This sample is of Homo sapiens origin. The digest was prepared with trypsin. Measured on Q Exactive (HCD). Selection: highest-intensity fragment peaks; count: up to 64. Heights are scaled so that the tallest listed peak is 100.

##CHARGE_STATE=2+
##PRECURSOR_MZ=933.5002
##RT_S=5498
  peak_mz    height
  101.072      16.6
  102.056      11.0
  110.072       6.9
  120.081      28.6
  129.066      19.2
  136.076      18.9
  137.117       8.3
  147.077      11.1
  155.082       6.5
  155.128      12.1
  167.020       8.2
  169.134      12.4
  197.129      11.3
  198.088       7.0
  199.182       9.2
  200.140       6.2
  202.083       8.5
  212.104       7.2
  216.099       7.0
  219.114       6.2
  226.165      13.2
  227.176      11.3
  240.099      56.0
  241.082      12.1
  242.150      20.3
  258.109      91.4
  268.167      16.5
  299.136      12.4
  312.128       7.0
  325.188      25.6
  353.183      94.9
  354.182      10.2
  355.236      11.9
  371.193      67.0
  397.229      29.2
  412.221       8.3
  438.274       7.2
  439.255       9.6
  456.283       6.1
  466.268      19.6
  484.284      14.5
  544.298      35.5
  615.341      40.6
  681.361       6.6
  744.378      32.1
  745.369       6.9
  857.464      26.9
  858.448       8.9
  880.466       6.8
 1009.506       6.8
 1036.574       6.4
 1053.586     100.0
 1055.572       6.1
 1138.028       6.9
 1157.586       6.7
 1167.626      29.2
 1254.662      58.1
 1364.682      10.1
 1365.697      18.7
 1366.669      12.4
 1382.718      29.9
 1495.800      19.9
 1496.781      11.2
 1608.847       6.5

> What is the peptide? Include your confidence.
EQLLQSNPVLEAFGNAK[Label:13C(6)15N(2)] [0.99]

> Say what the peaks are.
155.13 [y(1) +K[Label:13C(6)15N(2)]] | 226.17 [y(2) +A] | 397.23 [y(4) +GN] | 544.30 [y(5) +F] | 615.34 [y(6) +A] | 744.38 [y(7) +E] | 857.46 [y(8) +L] | 1053.59 [y(10) +PV] | 1167.63 [y(11) +N] | 1254.66 [y(12) +S] | 1382.72 [y(13) +Q] | 1495.80 [y(14) +L] | 258.11 [b(2) +EQ] | 371.19 [b(3) +L] | 137.12 [y(1)-H2O] | 1365.70 [y(13)-NH3] | 240.10 [b(2)-H2O] | 241.08 [b(2)-NH3] | 353.18 [b(3)-H2O] | 466.27 [b(4)-H2O] | 681.36 [b(6)-H2O] | 102.06 [a(1)] | 169.13 [int(PV-CO)] | 197.13 [int(PV)] | 198.09 [int(QS-H2O)] | 199.18 [int(LL-CO)] | 202.08 [int(SN)] | 212.10 [int(NP)] | 216.10 [int(QS)] | 219.11 [int(AF)] | 227.18 [int(LL)] | 242.15 [int(QL)] | 299.14 [int(SNP)] | 355.24 [int(QLL)] | 439.26 [int(PVLE)] | 101.07 [Imm-Q] | 120.08 [Imm-F]

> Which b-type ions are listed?
b2 and b3.